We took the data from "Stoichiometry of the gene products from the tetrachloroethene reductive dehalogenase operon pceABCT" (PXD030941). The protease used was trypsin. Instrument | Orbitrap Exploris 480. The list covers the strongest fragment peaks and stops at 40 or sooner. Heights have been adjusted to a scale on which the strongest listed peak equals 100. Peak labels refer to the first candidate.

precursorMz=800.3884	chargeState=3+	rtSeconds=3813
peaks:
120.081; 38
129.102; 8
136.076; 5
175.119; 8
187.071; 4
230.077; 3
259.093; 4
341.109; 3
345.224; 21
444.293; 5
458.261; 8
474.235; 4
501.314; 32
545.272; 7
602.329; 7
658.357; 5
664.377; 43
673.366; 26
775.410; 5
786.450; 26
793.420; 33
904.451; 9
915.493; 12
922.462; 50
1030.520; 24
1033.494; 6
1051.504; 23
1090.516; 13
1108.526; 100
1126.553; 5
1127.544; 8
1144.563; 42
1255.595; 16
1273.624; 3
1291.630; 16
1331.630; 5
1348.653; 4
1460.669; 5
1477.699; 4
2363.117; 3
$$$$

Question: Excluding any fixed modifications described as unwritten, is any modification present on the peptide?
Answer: None to report.

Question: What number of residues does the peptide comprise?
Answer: The peptide has 22 residues.

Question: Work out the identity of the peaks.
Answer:
120.081  immonium F
136.076  immonium Y
175.119  y1
187.071  internal GE
230.077  internal DN
259.093  internal EE
345.224  y3
444.293  y4
474.235  internal PGTFA
501.314  y5
545.272  internal PGTFAA
602.329  b6
664.377  y6
673.366  b7
775.410  y7-H2O
786.450  b8
793.420  y7
904.451  y8-H2O
915.493  b9
922.462  y8
1030.520  b10
1033.494  y9-H2O
1051.504  y9
1090.516  y10-H2O
1108.526  y10
1126.553  b11-H2O
1127.544  b11-NH3
1144.563  b11
1255.595  y11
1273.624  b12-H2O
1291.630  b12
1331.630  b13-NH3
1348.653  b13
1460.669  b14-NH3
1477.699  b14

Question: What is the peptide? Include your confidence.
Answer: KPGTFAAIEDNFGEEEYGVGLR
ID confidence: almost certain